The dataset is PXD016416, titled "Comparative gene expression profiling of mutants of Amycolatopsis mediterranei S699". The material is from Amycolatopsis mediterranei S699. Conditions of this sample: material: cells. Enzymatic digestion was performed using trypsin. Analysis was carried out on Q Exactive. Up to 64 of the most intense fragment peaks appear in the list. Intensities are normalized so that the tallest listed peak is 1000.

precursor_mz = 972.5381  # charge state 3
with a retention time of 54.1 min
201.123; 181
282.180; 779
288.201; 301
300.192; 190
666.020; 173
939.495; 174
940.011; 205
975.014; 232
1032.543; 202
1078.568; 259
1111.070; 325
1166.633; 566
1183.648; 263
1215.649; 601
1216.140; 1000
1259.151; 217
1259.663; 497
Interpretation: VTVVSPLGVDAPLPM(+15.99)EKPLPEVLDDLR - 90%
PTMs: oxidation on M15
Chemical formula: C131H219N31O41S
Intensity explained: 84%
Backbone bonds with an ion: 9 of 26
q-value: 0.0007
Precursor neutral mass: 2914.592 Da
Order taken from the database: V1-T2, P6-V9, P12-K17, P18-D25, L26-R27
Annotated peaks:
288.201 → y2
1166.633 → y10
939.495 → y16^2+
975.014 → y17^2+
1032.543 → y18^2+
1215.649 → y22^2+
1259.151 → y23^2+
201.123 → b2
300.192 → b3
1183.648 → y22-CH4SO^2+
282.180 → b3-H2O
1216.140 → y22^2+ 13C
1259.663 → y23^2+ 13C